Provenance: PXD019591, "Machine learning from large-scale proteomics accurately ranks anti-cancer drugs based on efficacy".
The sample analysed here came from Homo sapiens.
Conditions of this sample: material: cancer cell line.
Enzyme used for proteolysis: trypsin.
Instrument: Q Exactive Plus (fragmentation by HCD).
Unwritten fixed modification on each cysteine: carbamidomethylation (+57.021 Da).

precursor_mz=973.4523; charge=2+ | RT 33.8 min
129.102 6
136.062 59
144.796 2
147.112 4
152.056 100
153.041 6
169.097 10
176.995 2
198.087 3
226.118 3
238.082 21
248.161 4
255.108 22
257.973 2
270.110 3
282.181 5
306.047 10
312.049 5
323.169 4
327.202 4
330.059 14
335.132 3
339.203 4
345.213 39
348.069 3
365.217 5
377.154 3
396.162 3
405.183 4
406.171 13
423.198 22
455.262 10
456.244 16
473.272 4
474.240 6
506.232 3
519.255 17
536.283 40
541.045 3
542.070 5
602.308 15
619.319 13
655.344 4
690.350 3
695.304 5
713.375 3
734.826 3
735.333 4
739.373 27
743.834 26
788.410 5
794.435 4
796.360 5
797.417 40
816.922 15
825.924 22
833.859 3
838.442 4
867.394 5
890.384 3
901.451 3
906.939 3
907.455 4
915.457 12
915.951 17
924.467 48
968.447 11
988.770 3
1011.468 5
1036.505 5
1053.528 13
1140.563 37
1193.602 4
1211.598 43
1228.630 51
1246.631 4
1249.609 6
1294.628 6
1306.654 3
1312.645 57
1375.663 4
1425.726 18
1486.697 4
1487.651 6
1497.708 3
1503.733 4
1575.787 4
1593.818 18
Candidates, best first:
1. S[Phospho]QGPALTASQSVHEQPTK - 99%
Chemical formula: C78H129N24O32P
Calculated mass: 1944.8942 Da
Share of listed intensity explained: 54%
Cleavages seen: 14 of 17
From protein: TRAF2 and NCK-interacting protein kinase (TNIK, Q9UKE5)
Taxon: Homo sapiens
Residues whose order the peaks leave open: S1-Q2, P4-A5, Q10-S11
Labelled peaks: 147.11 y_1; 248.16 y_2; 345.21 y_3; 473.27 y_4; 602.31 y_5; 739.37 y_6; 838.44 y_7; 1053.53 y_9; 1140.56 y_10; 1211.60 y_11; 1312.65 y_12; 1425.73 y_13; 713.38 y_13++; 1593.82 y_15; 797.42 y_15++; 825.92 y_16++; 129.10 y_1-H2O; 327.20 y_3-H2O; 455.26 y_4-H2O; 456.24 y_4-NH3; 907.46 y_8-H2O; 1036.51 y_9-NH3; 1193.60 y_11-H2O; 1294.63 y_12-H2O; 788.41 y_15-H2O++; 816.92 y_16-H2O++; 198.09 b_2-H3PO4; 255.11 b_3-H3PO4; 423.20 b_5-H3PO4; 536.28 b_6-H3PO4; 1375.66 b_14-H3PO4; 1503.73 b_15-H3PO4; 924.47 precursor-H3PO4++; 169.10 int. PA; 226.12 int. QP; 282.18 int. PAL; 339.20 int. GPAL